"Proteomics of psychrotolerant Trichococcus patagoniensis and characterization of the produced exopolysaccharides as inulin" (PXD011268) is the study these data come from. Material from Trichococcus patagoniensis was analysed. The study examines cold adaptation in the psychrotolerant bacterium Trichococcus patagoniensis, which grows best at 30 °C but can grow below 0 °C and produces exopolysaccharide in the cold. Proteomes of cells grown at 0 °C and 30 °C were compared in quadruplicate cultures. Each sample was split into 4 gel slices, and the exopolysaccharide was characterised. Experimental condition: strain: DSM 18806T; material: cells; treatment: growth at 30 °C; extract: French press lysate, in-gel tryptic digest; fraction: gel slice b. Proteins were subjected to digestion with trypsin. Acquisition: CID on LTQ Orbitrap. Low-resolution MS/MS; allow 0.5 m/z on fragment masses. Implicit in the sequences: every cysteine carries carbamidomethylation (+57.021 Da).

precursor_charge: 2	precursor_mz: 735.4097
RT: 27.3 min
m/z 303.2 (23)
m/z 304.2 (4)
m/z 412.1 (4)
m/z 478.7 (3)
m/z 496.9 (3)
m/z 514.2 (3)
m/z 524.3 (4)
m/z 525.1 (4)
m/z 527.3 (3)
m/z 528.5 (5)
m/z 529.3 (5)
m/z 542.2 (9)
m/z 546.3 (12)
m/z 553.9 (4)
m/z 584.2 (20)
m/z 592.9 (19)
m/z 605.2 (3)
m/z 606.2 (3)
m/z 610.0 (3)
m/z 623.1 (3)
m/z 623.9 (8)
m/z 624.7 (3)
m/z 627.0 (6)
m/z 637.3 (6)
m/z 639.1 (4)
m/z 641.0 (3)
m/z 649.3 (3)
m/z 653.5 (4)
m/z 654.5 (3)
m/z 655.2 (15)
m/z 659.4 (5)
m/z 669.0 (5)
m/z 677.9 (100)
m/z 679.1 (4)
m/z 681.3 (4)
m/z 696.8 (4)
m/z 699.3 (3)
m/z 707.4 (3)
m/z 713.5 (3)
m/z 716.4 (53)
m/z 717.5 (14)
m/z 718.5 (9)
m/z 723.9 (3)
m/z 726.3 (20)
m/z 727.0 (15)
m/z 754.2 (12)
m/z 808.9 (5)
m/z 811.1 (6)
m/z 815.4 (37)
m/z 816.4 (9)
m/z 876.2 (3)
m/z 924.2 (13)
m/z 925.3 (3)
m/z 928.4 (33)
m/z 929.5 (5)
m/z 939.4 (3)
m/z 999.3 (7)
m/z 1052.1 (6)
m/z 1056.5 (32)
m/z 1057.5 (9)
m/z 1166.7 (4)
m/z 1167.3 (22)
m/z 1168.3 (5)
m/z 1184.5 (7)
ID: DGIQGAIVGIQDKR (confidence 0.99)
Precursor mass error: +3.4 ppm
Share of listed intensity explained: 74%
Backbone bonds with an ion: 11 of 13
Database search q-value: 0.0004
Protein: 2-isopropylmalate synthase (leuA, A0A2T5IAV5)
Location: 405-418
Species: Trichococcus patagoniensis
Annotation: 303.2 = y2, 546.3 = y4, 659.4 = y5, 716.4 = y6, 815.4 = y7, 928.4 = y8, 999.3 = y9, 1056.5 = y10, 1184.5 = y11, 592.9 = y11++, 649.3 = y12++, 677.9 = y13++, 542.2 = b6, 655.2 = b7, 754.2 = b8, 924.2 = b10, 1167.3 = b12, 699.3 = y6-NH3, 1166.7 = y11-H2O, 525.1 = b6-NH3, 637.3 = b7-H2O, 514.2 = a6, 726.3 = precursor-H2O++, 717.5 = y6 M+1, 816.4 = y7 M+1, 925.3 = b10 M+1, 929.5 = y8 M+1, 1057.5 = y10 M+1, 1168.3 = b12 M+1